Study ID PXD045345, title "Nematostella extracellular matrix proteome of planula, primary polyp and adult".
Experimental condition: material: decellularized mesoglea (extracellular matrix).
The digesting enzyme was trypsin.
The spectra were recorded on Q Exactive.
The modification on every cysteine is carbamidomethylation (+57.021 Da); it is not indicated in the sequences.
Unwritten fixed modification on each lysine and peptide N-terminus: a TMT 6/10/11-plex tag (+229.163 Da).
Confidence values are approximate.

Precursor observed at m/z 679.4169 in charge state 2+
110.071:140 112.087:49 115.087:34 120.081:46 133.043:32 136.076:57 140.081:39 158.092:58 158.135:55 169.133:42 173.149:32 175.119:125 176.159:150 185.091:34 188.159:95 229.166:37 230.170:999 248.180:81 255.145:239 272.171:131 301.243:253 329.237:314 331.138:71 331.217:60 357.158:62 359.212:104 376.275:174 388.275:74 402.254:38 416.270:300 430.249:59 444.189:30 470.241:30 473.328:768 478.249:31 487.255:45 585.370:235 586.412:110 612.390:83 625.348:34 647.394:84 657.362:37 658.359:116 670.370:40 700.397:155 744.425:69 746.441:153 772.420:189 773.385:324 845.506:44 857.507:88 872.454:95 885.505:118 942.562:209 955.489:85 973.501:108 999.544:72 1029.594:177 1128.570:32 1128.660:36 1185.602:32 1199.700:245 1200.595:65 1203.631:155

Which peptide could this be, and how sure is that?
VSPVCLPK, 99%

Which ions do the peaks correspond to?
376.275 -> y1, 473.328 -> y2, 586.412 -> y3, 746.441 -> y4, 845.506 -> y5, 942.562 -> y6, 1029.594 -> y7, 329.237 -> b1, 416.270 -> b2, 612.390 -> b4, 772.420 -> b5, 885.505 -> b6, 301.243 -> a1, 388.275 -> a2, 744.425 -> a5, 857.507 -> a6, 357.158 -> int(PVC), 444.189 -> int(SPVC), 470.241 -> int(PVCL), 133.043 -> imm. C(cam), 230.170 -> tag ion

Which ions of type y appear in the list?
y1, y2, y3, y4, y5, y6 and y7.

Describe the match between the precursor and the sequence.
m/z (calc) = 679.4175; error = -0.9 ppm.

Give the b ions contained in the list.
b1, b2, b4, b5 and b6.

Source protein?
Peptidase S1 domain-containing protein (NEMVEDRAFT_v1g229839, A7SBN0), residues 134 to 141.